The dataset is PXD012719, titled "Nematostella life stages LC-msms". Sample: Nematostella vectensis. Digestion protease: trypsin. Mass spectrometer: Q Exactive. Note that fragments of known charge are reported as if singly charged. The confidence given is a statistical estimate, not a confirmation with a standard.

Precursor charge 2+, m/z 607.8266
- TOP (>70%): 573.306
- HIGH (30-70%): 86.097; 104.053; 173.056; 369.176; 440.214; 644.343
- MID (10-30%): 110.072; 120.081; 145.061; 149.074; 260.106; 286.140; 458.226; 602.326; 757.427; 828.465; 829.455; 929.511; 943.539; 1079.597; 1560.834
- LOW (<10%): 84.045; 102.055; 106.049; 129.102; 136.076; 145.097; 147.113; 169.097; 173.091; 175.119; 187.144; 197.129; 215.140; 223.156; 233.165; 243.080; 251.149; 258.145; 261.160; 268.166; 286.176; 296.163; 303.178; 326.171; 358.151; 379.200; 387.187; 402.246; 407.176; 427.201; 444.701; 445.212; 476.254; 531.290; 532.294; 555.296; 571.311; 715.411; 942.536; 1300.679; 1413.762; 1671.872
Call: (cam)-EISALAPPTMK 75%
Interpreted peaks:
imm E-H2O	84.045
imm L/I	86.097
imm E	102.055
imm M	104.053
y1-H2O	129.102
y1	147.113
AP internal	169.097
PPT internal	296.163
b3-H2O	369.176
y3	379.200
b3	387.187
PPTM internal	427.201
b4-H2O	440.214
b4	458.226
y4	476.254
y5-H2O	555.296
b5	571.311
y5	573.306
y6	644.343
y7	757.427
y8	828.465